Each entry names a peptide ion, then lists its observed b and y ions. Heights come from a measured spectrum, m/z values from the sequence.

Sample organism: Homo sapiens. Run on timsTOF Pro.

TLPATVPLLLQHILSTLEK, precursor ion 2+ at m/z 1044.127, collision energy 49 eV
484.277 100 = b5
577.319 52 = y5
690.403 91 = y6
803.487 63 = y7
940.546 11 = y8
1068.605 69 = y9
1181.689 50 = y10
1504.910 39 = y13

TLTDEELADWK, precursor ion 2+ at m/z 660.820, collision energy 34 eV
448.219 38 = y3
519.256 51 = y4
632.340 69 = y5
761.383 43 = y6
802.383 41 = b7
873.420 36 = b8
890.425 36 = y7
1005.452 100 = y8
1106.500 35 = y9

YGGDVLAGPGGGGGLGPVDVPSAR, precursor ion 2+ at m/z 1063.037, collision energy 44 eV
333.188 72 = y3
393.140 45 = b4
430.241 99 = y4
492.209 35 = b5
529.309 62 = y5
605.293 52 = b6
644.336 44 = y6
676.330 57 = b7
733.352 75 = b8
840.457 56 = y8
887.426 56 = b10
897.479 46 = y9
944.447 55 = b11
1115.512 100 = b14
1228.596 53 = b15
1295.670 60 = y15
1392.723 23 = y16
1449.745 42 = y17
1520.782 31 = y18
1633.866 31 = y19
1695.834 45 = b20

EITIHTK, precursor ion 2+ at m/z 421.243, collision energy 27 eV
243.134 71 = b2
344.182 60 = b3
385.219 94 = y3
498.303 47 = y4
599.351 100 = y5
712.435 61 = y6

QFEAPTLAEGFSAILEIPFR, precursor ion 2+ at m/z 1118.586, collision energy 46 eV
276.134 71 = b2
405.177 46 = b3
419.240 88 = y3
476.214 100 = b4
532.324 45 = y4
573.267 77 = b5
774.451 7 = y6
787.398 46 = b7
858.436 72 = b8
887.535 48 = y7
958.572 26 = y8
1044.500 71 = b10
1191.568 49 = b11
1378.737 39 = y12
1449.774 36 = y13
1462.721 28 = b14

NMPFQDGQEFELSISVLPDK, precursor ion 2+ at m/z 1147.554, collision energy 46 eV
262.140 22 = y2
343.143 28 = b3
359.193 100 = y3
472.277 70 = y4
490.212 32 = b4
571.345 24 = y5
618.270 23 = b5
658.377 53 = y6
733.297 35 = b6
771.461 29 = y7
790.319 16 = b7
858.493 47 = y8
918.377 51 = b8
971.577 22 = y9
1047.420 21 = b9
1100.620 14 = y10
1194.488 16 = b10
1247.688 45 = y11
1323.531 14 = b11
1376.731 26 = y12
1436.615 16 = b12
1561.811 6 = y14

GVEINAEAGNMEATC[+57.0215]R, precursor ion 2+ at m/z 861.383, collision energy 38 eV
286.140 99 = b3
399.224 49 = b4
436.197 10 = y3
507.234 47 = y4
513.267 59 = b5
584.304 89 = b6
636.277 100 = y5
713.346 81 = b7
767.317 50 = y6
784.384 48 = b8
841.405 41 = b9
881.360 36 = y7
938.382 66 = y8
955.448 40 = b10
1009.419 50 = y9
1086.488 40 = b11
1138.462 65 = y10
1209.499 17 = y11
1323.542 58 = y12
1436.626 72 = y13

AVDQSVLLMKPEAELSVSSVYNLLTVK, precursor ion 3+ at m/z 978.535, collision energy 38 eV
460.313 32 = y4
573.397 39 = y5
655.372 3 = y12^2
687.440 20 = y6
713.383 26 = b7
826.467 100 = b8
850.503 35 = y7
856.450 38 = b16^2
949.501 45 = b18^2
949.572 19 = y8
1036.604 11 = y9
1123.636 21 = y10
1167.653 36 = y21^2
1222.704 24 = y11
1237.646 34 = b23^2
1309.736 17 = y12

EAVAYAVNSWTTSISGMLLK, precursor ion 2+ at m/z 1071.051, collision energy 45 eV
300.155 50 = b3
534.256 100 = b5
561.343 35 = y5
605.293 58 = b6
648.375 45 = y6
704.361 44 = b7
848.491 29 = y8
905.436 55 = b9
949.539 51 = y9
1050.586 38 = y10
1192.563 16 = b11
1236.666 33 = y11
1323.698 36 = y12
1437.741 7 = y13

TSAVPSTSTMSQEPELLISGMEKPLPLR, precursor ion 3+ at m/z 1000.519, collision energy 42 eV
359.193 60 = b4
595.393 9 = y5
723.488 66 = y6
852.530 85 = y7
1040.592 47 = y9
1178.616 76 = y21^2
1240.708 68 = y11
1321.182 57 = y24^2
1353.792 100 = y12
1406.235 97 = y26^2

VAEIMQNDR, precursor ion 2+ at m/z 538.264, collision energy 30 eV
532.247 100 = y4
663.288 64 = y5
776.372 60 = y6
901.408 49 = b8
905.415 44 = y7
976.452 34 = y8

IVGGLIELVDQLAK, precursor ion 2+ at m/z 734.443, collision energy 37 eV
327.203 56 = b4
331.234 60 = y3
440.287 46 = b5
459.293 14 = y4
553.371 51 = b6
574.320 57 = y5
673.388 74 = y6
682.413 32 = b7
786.472 52 = y7
795.497 29 = b8
894.566 40 = b9
915.515 100 = y8
1028.599 33 = y9
1141.683 60 = y10
1198.704 41 = y11
1250.735 9 = b12
1255.726 44 = y12
1354.794 22 = y13